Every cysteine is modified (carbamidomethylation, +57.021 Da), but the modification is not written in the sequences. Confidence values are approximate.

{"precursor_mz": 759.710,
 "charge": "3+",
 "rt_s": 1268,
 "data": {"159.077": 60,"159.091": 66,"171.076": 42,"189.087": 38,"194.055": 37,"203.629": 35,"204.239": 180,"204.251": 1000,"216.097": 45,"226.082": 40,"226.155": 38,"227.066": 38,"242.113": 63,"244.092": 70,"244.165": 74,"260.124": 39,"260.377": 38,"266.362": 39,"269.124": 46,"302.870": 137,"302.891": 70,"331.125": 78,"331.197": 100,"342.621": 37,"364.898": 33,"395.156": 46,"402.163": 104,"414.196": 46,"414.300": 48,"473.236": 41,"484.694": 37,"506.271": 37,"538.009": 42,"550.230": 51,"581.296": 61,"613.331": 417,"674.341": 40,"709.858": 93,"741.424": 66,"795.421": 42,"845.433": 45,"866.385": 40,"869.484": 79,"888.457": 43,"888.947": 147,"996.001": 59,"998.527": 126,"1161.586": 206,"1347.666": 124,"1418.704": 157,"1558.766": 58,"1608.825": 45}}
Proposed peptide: ASQDVSTAVAWYQ(deam)QKPGQSPK
Assignment confidence: 95%
Modifications: deamidation on Q13
Share of listed intensity explained: 53%
Bonds covered: 14 of 20
Source protein: Immunoglobulin kappa chain variable 6-25 (Igkv6-25, A0A140T8N7)
Position in protein: 45-65
Protein's organism: Mus musculus
Residues the ladder does not order: A1-S2, T7-V9, P16-Q18, P20-K21
Fragment annotation: 159.077 (b2), 159.091 (imm. W), 171.076 (int. ST-H2O), 189.087 (int. ST), 216.097 (int. SQ), 226.155 (y2-H2O), 242.113 (int. STA-H2O), 244.092 (int. QD), 244.165 (y2), 260.124 (int. STA), 269.124 (b3-H2O), 331.125 (int. SQD), 331.197 (y3), 402.163 (b4), 550.230 (int. AWYQ(deam)), 581.296 (y10++), 613.331 (y6), 674.341 (y11++), 709.858 (y12++), 741.424 (y7), 845.433 (y15++), 869.484 (y8), 888.947 (y16++), 996.001 (y18++), 998.527 (y9), 1161.586 (y10), 1347.666 (y11), 1418.704 (y12)

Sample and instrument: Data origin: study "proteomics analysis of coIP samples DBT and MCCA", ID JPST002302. In terms of species, the sample is from Mus musculus. Peptides were generated by digestion with trypsin. Instrument: Q Exactive (fragmentation by HCD).